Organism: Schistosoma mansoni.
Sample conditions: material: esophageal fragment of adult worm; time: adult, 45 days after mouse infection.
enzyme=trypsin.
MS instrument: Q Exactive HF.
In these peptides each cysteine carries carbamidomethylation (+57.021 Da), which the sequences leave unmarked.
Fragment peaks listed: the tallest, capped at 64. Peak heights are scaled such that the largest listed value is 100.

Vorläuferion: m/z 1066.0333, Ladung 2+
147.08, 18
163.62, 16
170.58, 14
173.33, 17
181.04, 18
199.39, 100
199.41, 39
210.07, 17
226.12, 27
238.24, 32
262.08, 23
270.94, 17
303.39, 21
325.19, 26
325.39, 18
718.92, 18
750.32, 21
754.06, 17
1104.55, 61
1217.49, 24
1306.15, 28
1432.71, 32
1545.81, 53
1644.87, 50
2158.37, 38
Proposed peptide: NM[Oxidation]PQVLNTLLQLGTECQR [strong, 90%]
Monoisotopic mass: 2130.0562 Da
Mass error: -1.9 ppm
Share of listed intensity explained: 35%
Observed mass: 2130.052 Da
Order not fixed by the main ion series: N1-M2, P3-Q4, N7-L9, L10-L12, G13-R18
Matched peaks:
147.08, 18 [unknown]
163.62, 16 [unknown]
170.58, 14 [unknown]
173.33, 17 [unknown]
181.04, 18 [unknown]
199.39, 100 [unknown]
199.41, 39 [unknown]
210.07, 17 [unknown]
226.12, 27 [unknown]
238.24, 32 [unknown]
262.08, 23 [b(2)]
270.94, 17 [unknown]
303.39, 21 [unknown]
325.19, 26 [internal PQV]
325.39, 18 [unknown]
718.92, 18 [unknown]
750.32, 21 [y(6)]
754.06, 17 [unknown]
1104.55, 61 [y(9)]
1217.49, 24 [unknown]
1306.15, 28 [unknown]
1432.71, 32 [y(12)]
1545.81, 53 [y(13)]
1644.87, 50 [y(14)]
2158.37, 38 [unknown]